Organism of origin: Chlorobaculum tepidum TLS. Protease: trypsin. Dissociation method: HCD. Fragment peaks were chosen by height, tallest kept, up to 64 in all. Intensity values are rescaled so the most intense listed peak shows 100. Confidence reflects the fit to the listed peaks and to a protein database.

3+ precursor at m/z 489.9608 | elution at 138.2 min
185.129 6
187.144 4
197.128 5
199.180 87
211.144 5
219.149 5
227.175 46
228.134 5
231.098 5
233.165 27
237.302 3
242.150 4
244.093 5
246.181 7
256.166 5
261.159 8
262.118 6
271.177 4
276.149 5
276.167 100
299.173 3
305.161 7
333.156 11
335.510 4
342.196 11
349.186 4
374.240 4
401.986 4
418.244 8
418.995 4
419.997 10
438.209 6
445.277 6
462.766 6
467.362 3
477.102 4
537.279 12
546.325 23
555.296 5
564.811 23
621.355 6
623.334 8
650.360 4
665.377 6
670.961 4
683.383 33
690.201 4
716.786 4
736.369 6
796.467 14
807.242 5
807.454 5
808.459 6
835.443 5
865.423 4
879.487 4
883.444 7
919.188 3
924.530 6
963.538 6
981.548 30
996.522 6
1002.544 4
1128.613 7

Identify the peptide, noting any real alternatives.
LLLFGGAIHTAGAVK
Conf.: firm

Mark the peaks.
246.181 is y2, 374.240 is y4, 445.277 is y5, 546.325 is y6, 683.383 is y7, 342.196 is y7^2, 796.467 is y8, 924.530 is y10, 462.766 is y10^2, 981.548 is y11, 1128.613 is y12, 564.811 is y12^2, 621.355 is y13^2, 227.175 is b2, 665.377 is y7-H2O, 963.538 is y11-H2O, 199.180 is a2, 185.129 is int(AI), 228.134 is int(GAV), 233.165 is int(LF-CO), 242.150 is int(GAI), 261.159 is int(LF), 262.118 is int(FGG), 299.173 is int(GGAI), 333.156 is int(FGGA)

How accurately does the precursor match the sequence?
The deviation from the calculated m/z of 489.9609 is -0.2 ppm.